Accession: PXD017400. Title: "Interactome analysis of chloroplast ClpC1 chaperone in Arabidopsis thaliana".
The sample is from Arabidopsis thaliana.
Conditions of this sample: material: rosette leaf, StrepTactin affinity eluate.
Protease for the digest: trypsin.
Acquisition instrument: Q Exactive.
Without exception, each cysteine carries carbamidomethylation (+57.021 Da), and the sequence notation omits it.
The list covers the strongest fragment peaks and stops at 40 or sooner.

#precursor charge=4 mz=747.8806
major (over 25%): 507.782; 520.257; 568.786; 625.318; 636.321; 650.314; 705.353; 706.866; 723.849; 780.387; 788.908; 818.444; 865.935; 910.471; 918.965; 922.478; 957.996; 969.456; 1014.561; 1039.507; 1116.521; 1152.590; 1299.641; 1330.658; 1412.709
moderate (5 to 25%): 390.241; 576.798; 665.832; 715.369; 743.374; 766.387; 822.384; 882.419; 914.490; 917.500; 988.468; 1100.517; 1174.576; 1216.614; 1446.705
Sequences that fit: {"IPEEVRGEIEPYFVNSDPVLAEDSRK": "80%", "IPEEVRGEEIPYFVNSDPVLAEDSRK": "10%"}
Marked peaks for the first candidate: 1014.561 = y9; 1152.590 = b10; 818.444 = y7; 705.353 = y6; 1412.709 = b12; 507.782 = y9²⁺; 1330.658 = y12; 788.908 = y14²⁺; 780.387 = b13²⁺; 918.965 = y16²⁺; 625.318 = b11²⁺; 706.866 = b12²⁺; 910.471 = b8; 1216.614 = y11; 715.369 = y13²⁺; 665.832 = y12²⁺; 576.798 = b10²⁺; 743.374 = parent-H2O⁴⁺; 390.241 = y3; 917.500 = y8